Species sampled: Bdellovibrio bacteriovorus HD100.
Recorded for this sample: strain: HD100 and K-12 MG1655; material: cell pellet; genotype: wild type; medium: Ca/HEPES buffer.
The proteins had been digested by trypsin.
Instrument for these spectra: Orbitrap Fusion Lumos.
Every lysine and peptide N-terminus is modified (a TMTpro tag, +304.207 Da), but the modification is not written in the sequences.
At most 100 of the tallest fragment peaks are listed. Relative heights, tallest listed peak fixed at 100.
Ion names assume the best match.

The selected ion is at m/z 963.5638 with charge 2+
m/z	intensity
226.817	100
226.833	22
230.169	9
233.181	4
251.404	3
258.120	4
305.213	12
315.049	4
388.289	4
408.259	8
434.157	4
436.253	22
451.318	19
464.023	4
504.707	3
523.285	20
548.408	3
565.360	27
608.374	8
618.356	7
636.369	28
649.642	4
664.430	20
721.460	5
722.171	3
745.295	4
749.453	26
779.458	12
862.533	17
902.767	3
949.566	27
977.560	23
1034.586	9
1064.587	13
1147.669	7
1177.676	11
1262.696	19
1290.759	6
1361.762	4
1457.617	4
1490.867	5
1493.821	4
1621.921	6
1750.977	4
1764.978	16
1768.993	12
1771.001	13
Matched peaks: 451.318 [y1], 565.360 [y2], 664.430 [y3], 779.458 [y4], 949.566 [y6], 1064.587 [y7], 1177.676 [y8], 1290.759 [y9], 1490.867 [y11], 436.253 [b1], 523.285 [b2], 636.369 [b3], 749.453 [b4], 862.533 [b5], 977.560 [b6], 1034.586 [b7], 1147.669 [b8], 1262.696 [b9], 1361.762 [b10], 618.356 [b3-H2O], 408.259 [a1], 608.374 [a3], 721.460 [a4], 305.213 [tag ion]
Match: MSILLDGLDVNK (almost certain, 99%)
Calculated monoisotopic mass: 1925.1153 Da; Precursor error: -1.2 ppm; Explained intensity: 60%; Cleavages seen: 11 of 11; From protein: Adenylosuccinate lyase (purB, Q6MLQ8); Position in protein: 318-329